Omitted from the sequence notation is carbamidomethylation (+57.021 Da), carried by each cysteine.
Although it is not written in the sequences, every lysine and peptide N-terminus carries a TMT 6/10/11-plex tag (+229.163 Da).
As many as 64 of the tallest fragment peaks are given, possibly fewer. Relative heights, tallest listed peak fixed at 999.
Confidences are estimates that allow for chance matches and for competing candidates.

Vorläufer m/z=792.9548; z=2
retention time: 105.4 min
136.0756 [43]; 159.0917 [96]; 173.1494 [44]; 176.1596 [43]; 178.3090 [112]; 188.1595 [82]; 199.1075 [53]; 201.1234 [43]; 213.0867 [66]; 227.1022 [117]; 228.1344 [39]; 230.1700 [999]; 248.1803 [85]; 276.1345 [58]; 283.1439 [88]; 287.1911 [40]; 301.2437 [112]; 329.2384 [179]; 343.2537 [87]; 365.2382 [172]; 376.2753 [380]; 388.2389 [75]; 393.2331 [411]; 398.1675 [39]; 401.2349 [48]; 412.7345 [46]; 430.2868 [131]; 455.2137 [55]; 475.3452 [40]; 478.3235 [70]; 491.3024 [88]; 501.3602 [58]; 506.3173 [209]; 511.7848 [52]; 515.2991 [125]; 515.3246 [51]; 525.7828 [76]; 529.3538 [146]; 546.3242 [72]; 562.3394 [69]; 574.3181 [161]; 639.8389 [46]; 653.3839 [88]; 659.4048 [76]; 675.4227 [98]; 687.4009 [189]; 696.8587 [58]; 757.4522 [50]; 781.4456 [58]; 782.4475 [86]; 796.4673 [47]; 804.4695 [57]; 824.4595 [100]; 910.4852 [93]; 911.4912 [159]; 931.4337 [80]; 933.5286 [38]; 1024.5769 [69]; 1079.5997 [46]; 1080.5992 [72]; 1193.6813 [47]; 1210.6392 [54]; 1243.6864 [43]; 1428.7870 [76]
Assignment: YIFQELADK
Estimated probability: 99%
Formula: C69[13C]8H119N13[15N]2O20
Calculated monoisotopic mass: 1583.8965 Da
Mass error: -0.9 ppm
Explained intensity: 43%
Backbone bonds with an ion: 8 of 8
Protein match: Coatomer subunit epsilon (Cope, O89079)
Location: 203-211
Organism: Mus musculus
Neutral mass: 1583.895 Da
Identified fragments:
136.0756 [43] <imm. Y>; 159.0917 [96] <n/a>; 173.1494 [44] <n/a>; 176.1596 [43] <n/a>; 178.3090 [112] <n/a>; 188.1595 [82] <n/a>; 199.1075 [53] <n/a>; 201.1234 [43] <n/a>; 213.0867 [66] <n/a>; 227.1022 [117] <n/a>; 228.1344 [39] <n/a>; 230.1700 [999] <tag ion>; 248.1803 [85] <n/a>; 276.1345 [58] <n/a>; 283.1439 [88] <n/a>; 287.1911 [40] <n/a>; 301.2437 [112] <n/a>; 329.2384 [179] <n/a>; 343.2537 [87] <n/a>; 365.2382 [172] <a1>; 376.2753 [380] <y1>; 388.2389 [75] <n/a>; 393.2331 [411] <b1>; 398.1675 [39] <n/a>; 401.2349 [48] <n/a>; 412.7345 [46] <n/a>; 430.2868 [131] <n/a>; 455.2137 [55] <n/a>; 475.3452 [40] <n/a>; 478.3235 [70] <a2>; 491.3024 [88] <y2>; 501.3602 [58] <n/a>; 506.3173 [209] <b2>; 511.7848 [52] <n/a>; 515.2991 [125] <n/a>; 515.3246 [51] <n/a>; 525.7828 [76] <n/a>; 529.3538 [146] <n/a>; 546.3242 [72] <n/a>; 562.3394 [69] <y3>; 574.3181 [161] <n/a>; 639.8389 [46] <n/a>; 653.3839 [88] <b3>; 659.4048 [76] <n/a>; 675.4227 [98] <y4>; 687.4009 [189] <n/a>; 696.8587 [58] <n/a>; 757.4522 [50] <n/a>; 781.4456 [58] <b4>; 782.4475 [86] <n/a>; 796.4673 [47] <n/a>; 804.4695 [57] <y5>; 824.4595 [100] <n/a>; 910.4852 [93] <b5>; 911.4912 [159] <n/a>; 931.4337 [80] <n/a>; 933.5286 [38] <n/a>; 1024.5769 [69] <n/a>; 1079.5997 [46] <y7>; 1080.5992 [72] <n/a>; 1193.6813 [47] <n/a>; 1210.6392 [54] <n/a>; 1243.6864 [43] <n/a>; 1428.7870 [76] <n/a>

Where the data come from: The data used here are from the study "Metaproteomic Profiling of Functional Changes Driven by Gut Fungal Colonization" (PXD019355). Source organism: Mus musculus. Conditions of this sample: material: jejunal tissue. Peptides were produced with trypsin as the protease. The instrument was Orbitrap Fusion Lumos, and the fragmentation method was HCD.